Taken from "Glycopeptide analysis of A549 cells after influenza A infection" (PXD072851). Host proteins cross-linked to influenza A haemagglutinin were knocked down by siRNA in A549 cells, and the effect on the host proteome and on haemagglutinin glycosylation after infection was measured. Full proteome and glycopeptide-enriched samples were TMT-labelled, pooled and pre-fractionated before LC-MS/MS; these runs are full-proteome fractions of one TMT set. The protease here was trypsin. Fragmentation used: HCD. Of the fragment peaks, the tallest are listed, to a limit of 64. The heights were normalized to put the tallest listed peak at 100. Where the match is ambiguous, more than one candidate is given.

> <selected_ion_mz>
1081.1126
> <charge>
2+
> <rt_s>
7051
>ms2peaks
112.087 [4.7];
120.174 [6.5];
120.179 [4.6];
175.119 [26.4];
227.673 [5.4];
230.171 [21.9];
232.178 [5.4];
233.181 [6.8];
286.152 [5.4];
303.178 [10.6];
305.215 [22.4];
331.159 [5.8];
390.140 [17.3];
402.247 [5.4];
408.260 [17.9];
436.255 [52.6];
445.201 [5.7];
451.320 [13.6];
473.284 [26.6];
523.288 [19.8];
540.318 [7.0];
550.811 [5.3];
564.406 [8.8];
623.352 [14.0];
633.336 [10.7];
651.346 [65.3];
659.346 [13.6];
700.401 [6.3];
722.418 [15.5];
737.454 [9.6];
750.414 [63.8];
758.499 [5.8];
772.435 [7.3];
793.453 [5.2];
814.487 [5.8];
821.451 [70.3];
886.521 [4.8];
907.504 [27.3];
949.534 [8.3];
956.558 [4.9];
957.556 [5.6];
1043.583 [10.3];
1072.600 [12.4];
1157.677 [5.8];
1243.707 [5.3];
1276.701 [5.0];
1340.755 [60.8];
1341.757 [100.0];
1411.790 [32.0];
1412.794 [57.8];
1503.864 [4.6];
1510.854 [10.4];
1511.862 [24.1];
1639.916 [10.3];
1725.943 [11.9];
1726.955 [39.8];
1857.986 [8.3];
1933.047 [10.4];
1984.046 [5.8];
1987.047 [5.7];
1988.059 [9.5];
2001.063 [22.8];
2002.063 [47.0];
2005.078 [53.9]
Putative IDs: {"[+304.2071]-MSQVAPSLSALIGEAVGAR": "90%"}
PTMs: a TMTpro tag on the N-terminus
Elemental formula: C87[13C]7H162N24[15N]2O29S
Calculated mass: 2160.1897 Da
Mass error: +9.7 ppm
Intensity explained: 51%
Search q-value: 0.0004
From protein: Nucleolar protein 56 (NOP56, O00567)
Measured neutral mass: 2160.211 Da
Peaks accounted for:
- imm(R-NH3), 112.087
- y1+, 175.119
- y3-NH3+, 286.152
- y3+, 303.178
- intact tag, 305.215
- y4+, 402.247
- a1+, 408.260
- b1+, 436.255
- y5+, 473.284
- b2+, 523.288
- a3+, 623.352
- b3-H2O+, 633.336
- b3+, 651.346
- y7+, 659.346
- a4+, 722.418
- b4+, 750.414
- y8+, 772.435
- a5+, 793.453
- b5+, 821.451
- y10+, 956.558
- y10+ isotope, 957.556
- y11+, 1043.583
- precursor-NH3++, 1072.600
- y13+, 1243.707
- b10+, 1276.701
- y14+, 1340.755
- y15+, 1411.790
- y16+, 1510.854
- y18+, 1725.943